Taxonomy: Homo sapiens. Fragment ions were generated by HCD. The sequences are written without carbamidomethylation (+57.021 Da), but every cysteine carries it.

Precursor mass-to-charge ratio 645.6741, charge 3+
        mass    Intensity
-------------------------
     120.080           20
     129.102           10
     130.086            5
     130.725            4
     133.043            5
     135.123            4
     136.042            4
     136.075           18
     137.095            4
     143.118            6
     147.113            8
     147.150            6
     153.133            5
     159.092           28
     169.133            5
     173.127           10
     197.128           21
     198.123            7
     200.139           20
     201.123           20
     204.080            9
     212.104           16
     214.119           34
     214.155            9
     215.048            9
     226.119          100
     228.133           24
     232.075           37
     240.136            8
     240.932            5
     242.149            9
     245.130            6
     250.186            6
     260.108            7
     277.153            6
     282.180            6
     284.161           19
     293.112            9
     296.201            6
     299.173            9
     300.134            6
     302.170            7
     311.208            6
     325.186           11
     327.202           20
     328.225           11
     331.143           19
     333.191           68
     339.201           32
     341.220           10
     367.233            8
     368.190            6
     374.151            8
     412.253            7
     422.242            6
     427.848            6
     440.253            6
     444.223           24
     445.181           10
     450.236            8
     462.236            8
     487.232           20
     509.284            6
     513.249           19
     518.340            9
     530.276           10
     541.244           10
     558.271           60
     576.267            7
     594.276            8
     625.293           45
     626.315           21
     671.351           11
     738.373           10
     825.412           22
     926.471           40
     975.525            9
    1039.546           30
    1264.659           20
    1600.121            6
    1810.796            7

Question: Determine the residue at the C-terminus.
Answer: Lysine (K).

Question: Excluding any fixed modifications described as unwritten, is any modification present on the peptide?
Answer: No modifications to list.

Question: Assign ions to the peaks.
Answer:
- 147.11: y1+ +K
- 333.19: y2+ +W
- 462.24: y3+ +E
- 625.29: y4+ +Y
- 738.37: y5+ +I
- 825.41: y6+ +S
- 926.47: y7+ +T
- 1039.55: y8+ +I
- 1264.66: y10+ +PQ
- 232.08: b2+ +AC
- 331.14: b3+ +V
- 445.18: b4+ +N
- 558.27: b5+ +L
- 671.35: b6+ +I
- 129.10: y1-H2O+
- 130.09: y1-NH3+
- 444.22: y3-H2O+
- 541.24: b5-NH3+
- 204.08: a2+
- 530.28: a5+
- 173.13: int(SI-CO)
- 198.12: int(PQ-CO)
- 200.14: int(NL-CO)
- 201.12: int(SI)
- 214.12: int(VN)
- 214.16: int(QI-CO)
- 226.12: int(PQ)
- 228.13: int(NL)
- 242.15: int(QI)
- 260.11: int(CV)
- 277.15: int(IY)
- 284.16: int(ITS-H2O)
- 293.11: int(YE)
- 302.17: int(ITS)
- 327.20: int(VNL)
- 339.20: int(IPQ)
- 341.22: int(NLI)
- 374.15: int(CVN)
- 440.25: int(PQIT)
- 487.23: int(CVNL)
- 133.04: imm C(cam)
- 136.08: imm Y
- 159.09: imm W

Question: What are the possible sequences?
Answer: ACVNLIPQITSIYEWK
Confidence: high

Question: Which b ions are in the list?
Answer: b2, b3, b4, b5 and b6.

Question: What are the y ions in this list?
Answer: y1, y2, y3, y4, y5, y6, y7, y8 and y10.

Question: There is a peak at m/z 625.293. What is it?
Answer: m/z 625.293 is due to y4+, that is, the last 4 residues (YEWK), charge 1+.